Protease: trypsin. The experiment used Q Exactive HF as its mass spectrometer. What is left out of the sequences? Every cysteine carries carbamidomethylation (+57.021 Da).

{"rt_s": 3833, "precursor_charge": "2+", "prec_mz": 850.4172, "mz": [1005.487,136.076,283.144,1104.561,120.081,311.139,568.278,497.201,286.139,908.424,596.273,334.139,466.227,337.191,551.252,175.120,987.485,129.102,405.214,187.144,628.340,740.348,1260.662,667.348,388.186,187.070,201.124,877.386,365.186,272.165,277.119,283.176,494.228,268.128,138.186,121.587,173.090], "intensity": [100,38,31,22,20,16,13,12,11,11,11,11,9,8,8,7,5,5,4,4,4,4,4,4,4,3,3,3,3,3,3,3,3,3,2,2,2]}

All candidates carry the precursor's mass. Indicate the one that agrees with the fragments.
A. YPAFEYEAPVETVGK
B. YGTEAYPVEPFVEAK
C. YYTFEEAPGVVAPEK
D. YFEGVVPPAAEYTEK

YFEGVVPPAAEYTEK (D).

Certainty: firm, 99%
Peaks accounted for: 120.08 -> imm F, 129.10 -> y1-H2O, 136.08 -> imm Y, 187.07 -> internal-EG, 268.13 -> internal-EGV-H2O, 277.12 -> internal-FE, 283.14 -> a2, 286.14 -> internal-EGV, 311.14 -> b2, 334.14 -> internal-FEG, 337.19 -> internal-PPAA, 466.23 -> internal-PPAAE, 497.20 -> b4, 568.28 -> a5, 596.27 -> b5, 740.35 -> y6, 908.42 -> y8, 987.49 -> y9-H2O, 1005.49 -> y9, 1104.56 -> y10, 1260.66 -> y12